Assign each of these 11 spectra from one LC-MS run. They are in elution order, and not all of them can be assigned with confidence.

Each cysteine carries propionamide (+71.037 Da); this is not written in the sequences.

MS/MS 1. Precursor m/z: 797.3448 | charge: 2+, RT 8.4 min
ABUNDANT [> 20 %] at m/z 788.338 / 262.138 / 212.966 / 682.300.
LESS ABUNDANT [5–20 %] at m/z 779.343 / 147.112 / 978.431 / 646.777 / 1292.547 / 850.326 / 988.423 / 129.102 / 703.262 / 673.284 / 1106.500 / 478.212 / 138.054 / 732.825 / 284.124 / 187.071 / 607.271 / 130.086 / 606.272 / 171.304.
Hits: {"ETAGEQKEDQSEDK": "99%"}
Mods: none | Monoisotopic mass: 1592.6802 Da | Intensity explained: 80%
Ions assigned: 129.102 [y1-18], 130.086 [y1-17], 147.112 [y1], 187.071 [internal GE], 262.138 [y2], 284.124 [b3-18], 478.212 [y4], 606.272 [y5], 646.777 [y11^2+], 673.284 [y12-18^2+], 682.300 [y12^2+], 732.825 [y13^2+], 788.338 [prec-18^2+], 850.326 [y7], 978.431 [y8], 988.423 [b9], 1106.500 [y9], 1292.547 [y11]

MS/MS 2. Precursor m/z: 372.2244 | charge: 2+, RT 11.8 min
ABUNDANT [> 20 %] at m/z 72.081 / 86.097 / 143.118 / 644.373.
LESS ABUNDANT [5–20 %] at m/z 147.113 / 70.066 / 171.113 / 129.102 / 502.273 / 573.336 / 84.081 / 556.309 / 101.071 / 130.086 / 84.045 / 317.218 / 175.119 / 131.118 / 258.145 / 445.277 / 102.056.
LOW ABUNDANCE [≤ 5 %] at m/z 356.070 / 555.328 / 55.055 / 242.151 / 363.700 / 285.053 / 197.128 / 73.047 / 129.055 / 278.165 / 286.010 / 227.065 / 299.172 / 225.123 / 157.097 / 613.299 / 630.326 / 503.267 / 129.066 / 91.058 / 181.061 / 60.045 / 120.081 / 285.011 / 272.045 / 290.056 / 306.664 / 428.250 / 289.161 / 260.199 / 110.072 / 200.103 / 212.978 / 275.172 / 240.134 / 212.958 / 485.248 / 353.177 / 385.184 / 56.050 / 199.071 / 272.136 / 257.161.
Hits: {"VAQQGIK": "99%"}
Mods: none | Monoisotopic mass: 742.4337 Da | Intensity explained: 69%
Ions assigned: 72.081 [imm(V)], 84.045 [imm(Q-17)], 84.081 [imm(K-17)], 86.097 [imm(L/I)], 101.071 [imm(Q)], 129.102 [y1-18], 130.086 [y1-17], 143.118 [a2], 147.113 [y1], 171.113 [b2], 200.103 [internal AQ], 260.199 [y2], 299.172 [b3], 317.218 [y3], 385.184 [internal AQQG], 428.250 [y4-17], 445.277 [y4], 556.309 [y5-17], 573.336 [y5], 644.373 [y6]

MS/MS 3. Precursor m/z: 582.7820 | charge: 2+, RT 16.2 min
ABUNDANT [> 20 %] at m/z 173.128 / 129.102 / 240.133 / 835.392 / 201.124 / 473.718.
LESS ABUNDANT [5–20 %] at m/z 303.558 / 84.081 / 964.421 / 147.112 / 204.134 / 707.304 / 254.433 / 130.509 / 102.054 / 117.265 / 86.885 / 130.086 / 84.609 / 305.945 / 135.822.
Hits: {"SIEKEENMGK": "99%"}
Mods: none | Monoisotopic mass: 1163.5492 Da | Intensity explained: 71%
Ions assigned: 84.081 [imm(K-17)], 102.054 [imm(E)], 129.102 [y1-18], 130.086 [y1-17], 147.112 [y1], 173.128 [a2], 201.124 [b2], 204.134 [y2], 473.718 [y8-18^2+], 707.304 [y6], 835.392 [y7], 964.421 [y8]

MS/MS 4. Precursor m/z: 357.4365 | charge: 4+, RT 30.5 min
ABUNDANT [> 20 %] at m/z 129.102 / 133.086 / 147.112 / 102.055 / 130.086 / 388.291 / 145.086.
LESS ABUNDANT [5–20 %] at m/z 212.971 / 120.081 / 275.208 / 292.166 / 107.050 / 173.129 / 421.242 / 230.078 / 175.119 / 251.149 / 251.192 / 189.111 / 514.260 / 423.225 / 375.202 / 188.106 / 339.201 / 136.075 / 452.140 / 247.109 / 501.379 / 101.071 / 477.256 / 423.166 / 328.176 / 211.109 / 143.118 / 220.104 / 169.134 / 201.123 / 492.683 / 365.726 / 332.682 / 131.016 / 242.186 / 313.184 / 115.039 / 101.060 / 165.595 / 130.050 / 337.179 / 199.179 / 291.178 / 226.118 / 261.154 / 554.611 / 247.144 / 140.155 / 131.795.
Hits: {"KYM[Oxidation]EENDLLKK": "99%"}
Mods: oxidation on M3 | Monoisotopic mass: 1425.7174 Da | Intensity explained: 43%
Ions assigned: 102.055 [imm(E)], 129.102 [y1-18], 130.086 [y1-17], 136.075 [imm(Y)], 147.112 [y1], 220.104 [b3^2+], 251.192 [y4^2+], 275.208 [y2], 292.166 [b2], 365.726 [y6^2+], 375.202 [b3-64], 388.291 [y3], 421.242 [y7-18^2+], 501.379 [y4]

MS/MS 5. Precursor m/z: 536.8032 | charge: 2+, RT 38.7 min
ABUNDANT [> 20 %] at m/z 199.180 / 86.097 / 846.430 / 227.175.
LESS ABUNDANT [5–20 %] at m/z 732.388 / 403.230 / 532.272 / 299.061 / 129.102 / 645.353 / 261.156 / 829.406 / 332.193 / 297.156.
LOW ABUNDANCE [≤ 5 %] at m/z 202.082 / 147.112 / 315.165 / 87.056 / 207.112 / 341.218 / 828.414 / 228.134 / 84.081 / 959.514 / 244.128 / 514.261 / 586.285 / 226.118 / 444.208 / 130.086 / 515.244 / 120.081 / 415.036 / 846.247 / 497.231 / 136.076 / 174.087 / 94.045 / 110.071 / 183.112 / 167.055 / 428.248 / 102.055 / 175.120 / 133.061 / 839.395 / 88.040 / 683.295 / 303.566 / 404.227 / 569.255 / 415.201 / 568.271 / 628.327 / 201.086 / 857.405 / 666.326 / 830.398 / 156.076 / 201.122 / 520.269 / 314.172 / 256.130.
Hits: {"LINSLEAANK": "99%"}
Mods: none | Monoisotopic mass: 1071.5924 Da | Intensity explained: 87%
Ions assigned: 84.081 [imm(K-17)], 86.097 [imm(L/I)], 87.056 [imm(N)], 102.055 [imm(E)], 129.102 [y1-18], 130.086 [y1-17], 147.112 [y1], 174.087 [internal NS-28], 183.112 [internal SL-18], 199.180 [a2], 201.086 [internal EA], 201.122 [internal SL], 202.082 [internal NS], 227.175 [b2], 228.134 [internal IN], 244.128 [y2-17], 261.156 [y2], 314.172 [internal LEA], 315.165 [y3-17], 332.193 [y3], 341.218 [b3], 403.230 [y4], 428.248 [b4], 444.208 [internal NSLE], 514.261 [y5-18], 515.244 [y5-17], 532.272 [y5], 628.327 [y6-17], 645.353 [y6], 732.388 [y7], 828.414 [y8-18], 829.406 [y8-17], 846.430 [y8], 959.514 [y9]

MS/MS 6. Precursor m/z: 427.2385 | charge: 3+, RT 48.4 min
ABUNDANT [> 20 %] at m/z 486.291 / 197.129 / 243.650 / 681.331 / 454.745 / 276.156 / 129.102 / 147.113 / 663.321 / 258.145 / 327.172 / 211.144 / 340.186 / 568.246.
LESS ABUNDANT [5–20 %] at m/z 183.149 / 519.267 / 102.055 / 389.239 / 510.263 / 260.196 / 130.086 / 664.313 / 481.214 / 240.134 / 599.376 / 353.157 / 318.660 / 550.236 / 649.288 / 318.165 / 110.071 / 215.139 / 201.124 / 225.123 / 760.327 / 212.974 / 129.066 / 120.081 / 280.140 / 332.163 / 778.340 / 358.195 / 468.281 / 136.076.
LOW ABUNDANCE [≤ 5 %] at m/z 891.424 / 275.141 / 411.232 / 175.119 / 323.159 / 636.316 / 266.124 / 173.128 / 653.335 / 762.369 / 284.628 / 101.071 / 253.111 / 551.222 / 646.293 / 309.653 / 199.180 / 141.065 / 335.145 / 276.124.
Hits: {"TNHQSLIPLEK": "99%"}
Mods: none | Monoisotopic mass: 1278.6932 Da | Intensity explained: 63%
Ions assigned: 101.071 [imm(Q)], 102.055 [imm(E)], 110.071 [imm(H)], 129.102 [y1-18], 130.086 [y1-17], 147.113 [y1], 173.128 [internal SL-28], 183.149 [internal IP-28], 201.124 [internal SL], 211.144 [internal IP], 243.650 [y4^2+], 258.145 [y2-18], 266.124 [internal HQ], 276.156 [y2], 284.628 [b5^2+], 332.163 [b6-18^2+], 335.145 [b3-18], 340.186 [internal PLE], 353.157 [b3], 389.239 [y3], 468.281 [y4-18], 481.214 [b4], 486.291 [y4], 550.236 [b5-18], 551.222 [b5-17], 568.246 [b5], 599.376 [y5], 653.335 [a6], 663.321 [b6-18], 681.331 [b6]

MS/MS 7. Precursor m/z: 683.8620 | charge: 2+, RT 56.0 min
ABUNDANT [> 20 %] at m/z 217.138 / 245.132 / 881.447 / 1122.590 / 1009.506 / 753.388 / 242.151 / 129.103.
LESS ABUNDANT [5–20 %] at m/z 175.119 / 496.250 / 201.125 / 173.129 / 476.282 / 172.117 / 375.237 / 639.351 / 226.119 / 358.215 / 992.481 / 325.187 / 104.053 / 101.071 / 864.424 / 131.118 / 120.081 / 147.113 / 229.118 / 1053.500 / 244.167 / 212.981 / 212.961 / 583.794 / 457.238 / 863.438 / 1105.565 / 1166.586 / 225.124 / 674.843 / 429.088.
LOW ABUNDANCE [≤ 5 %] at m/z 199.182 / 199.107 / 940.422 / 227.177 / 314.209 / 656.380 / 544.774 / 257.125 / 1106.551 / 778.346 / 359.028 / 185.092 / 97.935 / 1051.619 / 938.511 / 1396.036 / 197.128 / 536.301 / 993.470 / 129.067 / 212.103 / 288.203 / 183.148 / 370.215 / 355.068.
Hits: {"MILQQNYTSLR": "99%"}
Mods: none | Monoisotopic mass: 1365.7075 Da | Intensity explained: 71%
Ions assigned: 101.071 [imm(Q)], 104.053 [imm(M)], 173.129 [internal SL-28], 175.119 [y1], 199.182 [internal IL-28], 201.125 [internal SL], 217.138 [a2], 227.177 [internal IL], 242.151 [internal LQ], 245.132 [b2], 257.125 [internal QQ], 288.203 [y2], 358.215 [b3], 375.237 [y3], 476.282 [y4], 496.250 [y8-18^2+], 639.351 [y5], 753.388 [y6], 863.438 [y7-18], 864.424 [y7-17], 881.447 [y7], 992.481 [b8], 1009.506 [y8], 1105.565 [y9-17], 1122.590 [y9]

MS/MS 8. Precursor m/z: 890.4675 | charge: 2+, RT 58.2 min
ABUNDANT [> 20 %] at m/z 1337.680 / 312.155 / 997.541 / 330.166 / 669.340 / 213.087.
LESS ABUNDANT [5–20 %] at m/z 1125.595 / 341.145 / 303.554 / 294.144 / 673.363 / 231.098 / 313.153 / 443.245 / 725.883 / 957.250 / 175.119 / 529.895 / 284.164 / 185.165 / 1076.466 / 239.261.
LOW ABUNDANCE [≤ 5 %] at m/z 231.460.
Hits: {"ETVIPDQPQVAEANLR": "90%"}
Mods: none | Monoisotopic mass: 1778.9163 Da | Intensity explained: 84%
Ions assigned: 175.119 [y1], 213.087 [b2-18], 231.098 [b2], 312.155 [b3-18], 330.166 [b3], 341.145 [internal PDQ], 443.245 [b4], 669.340 [y12^2+], 673.363 [y6], 725.883 [y13^2+], 997.541 [y9], 1125.595 [y10], 1337.680 [y12]

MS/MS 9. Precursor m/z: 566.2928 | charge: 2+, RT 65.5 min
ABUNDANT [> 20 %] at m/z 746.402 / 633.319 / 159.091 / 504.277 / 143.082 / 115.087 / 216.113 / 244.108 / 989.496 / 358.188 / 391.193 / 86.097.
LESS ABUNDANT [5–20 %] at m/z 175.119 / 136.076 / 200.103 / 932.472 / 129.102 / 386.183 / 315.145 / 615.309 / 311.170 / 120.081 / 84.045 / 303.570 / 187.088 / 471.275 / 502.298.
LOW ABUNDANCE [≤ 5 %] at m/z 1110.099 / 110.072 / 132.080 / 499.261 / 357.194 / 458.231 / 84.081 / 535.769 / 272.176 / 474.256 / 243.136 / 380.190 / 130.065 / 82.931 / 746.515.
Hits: {"AAGWLELSER": "99%"}
Mods: none | Monoisotopic mass: 1130.5720 Da | Intensity explained: 84%
Ions assigned: 84.045 [imm(E-18)], 86.097 [imm(L/I)], 115.087 [a2], 143.082 [b2], 159.091 [imm(W)], 175.119 [y1], 200.103 [b3], 216.113 [internal GW-28], 244.108 [internal GW], 315.145 [internal AGW], 357.194 [internal GWL], 358.188 [a4], 386.183 [b4], 391.193 [y3], 458.231 [y7-17^2+], 499.261 [b5], 504.277 [y4], 615.309 [y5-18], 633.319 [y5], 746.402 [y6], 932.472 [y7], 989.496 [y8]

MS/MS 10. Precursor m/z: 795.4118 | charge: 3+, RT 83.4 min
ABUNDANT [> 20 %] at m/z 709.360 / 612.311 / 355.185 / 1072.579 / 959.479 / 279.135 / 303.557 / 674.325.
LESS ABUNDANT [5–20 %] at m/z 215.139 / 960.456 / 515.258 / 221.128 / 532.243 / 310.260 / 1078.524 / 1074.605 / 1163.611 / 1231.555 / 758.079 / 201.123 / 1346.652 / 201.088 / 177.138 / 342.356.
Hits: {"LPQYQTDLLLTFNQPPPENR": "90%"}
Mods: none | Monoisotopic mass: 2383.2172 Da | Intensity explained: 50%
Ions assigned: 215.139 [internal LT], 355.185 [y6^2+], 515.258 [y4], 612.311 [y5], 709.360 [y6], 959.479 [b8], 1072.579 [b9], 1078.524 [y18-18^2+]

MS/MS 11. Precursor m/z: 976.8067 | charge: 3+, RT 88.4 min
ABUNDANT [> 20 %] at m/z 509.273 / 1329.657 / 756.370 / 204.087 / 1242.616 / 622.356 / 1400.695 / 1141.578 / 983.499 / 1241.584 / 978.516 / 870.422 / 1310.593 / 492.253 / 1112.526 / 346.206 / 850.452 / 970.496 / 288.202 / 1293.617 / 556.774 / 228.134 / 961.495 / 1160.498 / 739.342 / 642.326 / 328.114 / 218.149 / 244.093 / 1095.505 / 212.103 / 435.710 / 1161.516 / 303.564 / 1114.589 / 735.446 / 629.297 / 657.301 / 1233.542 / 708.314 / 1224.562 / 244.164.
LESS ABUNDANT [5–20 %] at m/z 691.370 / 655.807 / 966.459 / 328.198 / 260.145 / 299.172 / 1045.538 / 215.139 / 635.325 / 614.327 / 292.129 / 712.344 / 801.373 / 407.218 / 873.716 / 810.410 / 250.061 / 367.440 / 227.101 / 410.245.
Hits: {"NPNAM[Oxidation]LVNLEECLASTYQDILYQAK": "80%", "PNNAM[Oxidation]LVNLEECLASTYQDILYQAK": "15%"}
Ions assigned (top candidate): 212.103 [b2], 218.149 [y2], 228.134 [internal NL], 244.093 [internal QD], 292.129 [internal YQ], 328.198 [y3-18], 346.206 [y3], 492.253 [y4-17], 509.273 [y4], 622.356 [y5], 642.326 [internal PNAM[Oxidation]LV], 657.301 [b6], 735.446 [y6], 739.342 [b7-17], 756.370 [b7], 850.452 [y7], 870.422 [b8], 961.495 [y8-17], 966.459 [b9-17], 978.516 [y8], 983.499 [b9], 1095.505 [b10-17], 1112.526 [b10], 1141.578 [y9], 1224.562 [b11-17], 1241.584 [b11], 1242.616 [y10], 1293.617 [y22-17^2+], 1329.657 [y11], 1400.695 [y12]

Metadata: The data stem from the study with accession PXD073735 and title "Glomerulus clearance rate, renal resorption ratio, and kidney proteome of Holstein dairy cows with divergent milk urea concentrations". Sample origin: Bos taurus. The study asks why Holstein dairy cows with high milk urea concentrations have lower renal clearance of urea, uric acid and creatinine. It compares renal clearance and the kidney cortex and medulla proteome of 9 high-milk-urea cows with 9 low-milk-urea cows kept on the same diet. Experimental condition: strain: German Holstein; material: kidney cortex and medulla; medium: total mixed ration, 15% crude protein. The digestion used trypsin. Mass spectrometer used: Q Exactive HF.